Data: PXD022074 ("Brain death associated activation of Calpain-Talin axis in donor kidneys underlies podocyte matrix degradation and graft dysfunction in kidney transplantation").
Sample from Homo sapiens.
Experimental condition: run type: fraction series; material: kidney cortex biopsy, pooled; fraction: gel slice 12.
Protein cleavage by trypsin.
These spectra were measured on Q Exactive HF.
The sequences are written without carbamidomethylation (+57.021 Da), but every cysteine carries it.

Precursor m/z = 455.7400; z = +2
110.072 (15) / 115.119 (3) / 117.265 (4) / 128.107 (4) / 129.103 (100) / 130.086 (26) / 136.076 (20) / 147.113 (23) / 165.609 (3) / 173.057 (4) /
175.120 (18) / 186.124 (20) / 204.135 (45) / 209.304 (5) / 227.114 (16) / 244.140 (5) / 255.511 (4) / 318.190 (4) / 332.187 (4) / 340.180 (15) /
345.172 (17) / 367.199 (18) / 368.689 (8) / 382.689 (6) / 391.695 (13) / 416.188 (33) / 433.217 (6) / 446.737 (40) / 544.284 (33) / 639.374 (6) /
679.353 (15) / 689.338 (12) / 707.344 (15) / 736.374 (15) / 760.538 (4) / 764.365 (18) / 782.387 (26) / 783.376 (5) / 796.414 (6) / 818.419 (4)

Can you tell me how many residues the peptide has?
Peptide length = 8 residues.

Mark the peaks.
y1-H2O (129.103), y1-NH3 (130.086), Imm-Y (136.076), y1 (147.113), int GD (173.057), y2-H2O (186.124), y2 (204.135), b2-NH3 (227.114), b2 (244.140), b6-H2O++ (345.172), y3 (367.199), b7++ (382.689), b4 (416.188), prec-H2O++ (446.737), b5 (544.284), a6 (679.353), b6-H2O (689.338), b6 (707.344), a7 (736.374), b7 (764.365)

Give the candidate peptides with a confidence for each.
SRGDKYGK
Confidence: very strong

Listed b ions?
b2, b4, b5, b6 and b7.